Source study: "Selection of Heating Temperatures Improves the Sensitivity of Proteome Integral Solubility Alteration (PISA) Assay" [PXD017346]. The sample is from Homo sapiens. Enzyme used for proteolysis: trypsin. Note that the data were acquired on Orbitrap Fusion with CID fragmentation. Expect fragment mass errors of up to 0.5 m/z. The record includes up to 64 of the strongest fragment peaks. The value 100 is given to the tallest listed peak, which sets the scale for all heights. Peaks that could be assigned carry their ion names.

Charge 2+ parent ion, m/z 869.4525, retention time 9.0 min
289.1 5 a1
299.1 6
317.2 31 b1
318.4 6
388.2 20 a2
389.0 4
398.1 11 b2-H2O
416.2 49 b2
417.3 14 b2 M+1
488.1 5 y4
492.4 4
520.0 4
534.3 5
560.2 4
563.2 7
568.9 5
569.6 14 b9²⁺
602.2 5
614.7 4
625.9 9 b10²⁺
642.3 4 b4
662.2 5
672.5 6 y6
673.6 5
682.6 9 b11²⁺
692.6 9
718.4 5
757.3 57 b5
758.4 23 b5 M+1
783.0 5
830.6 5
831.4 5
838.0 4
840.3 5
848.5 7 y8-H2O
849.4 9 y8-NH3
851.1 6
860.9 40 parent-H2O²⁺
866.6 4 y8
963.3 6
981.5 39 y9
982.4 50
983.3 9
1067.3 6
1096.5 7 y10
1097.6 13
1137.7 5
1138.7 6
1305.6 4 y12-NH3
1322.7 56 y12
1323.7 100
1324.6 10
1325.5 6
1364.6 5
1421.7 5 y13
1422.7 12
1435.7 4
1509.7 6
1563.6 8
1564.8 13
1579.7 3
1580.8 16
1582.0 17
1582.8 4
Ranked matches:
#1 (tmt)-SVPEDDGHALLAER (near certain)
Chemical formula: C71[13C]4H121N20[15N]O26 | Precursor mass error: +0.5 ppm | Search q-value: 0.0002 | Protein match: A-kinase anchor protein 12 (AKAP12, Q02952) | Position in protein: 1674-1687 | Species: Homo sapiens | Observed mass: 1736.890 Da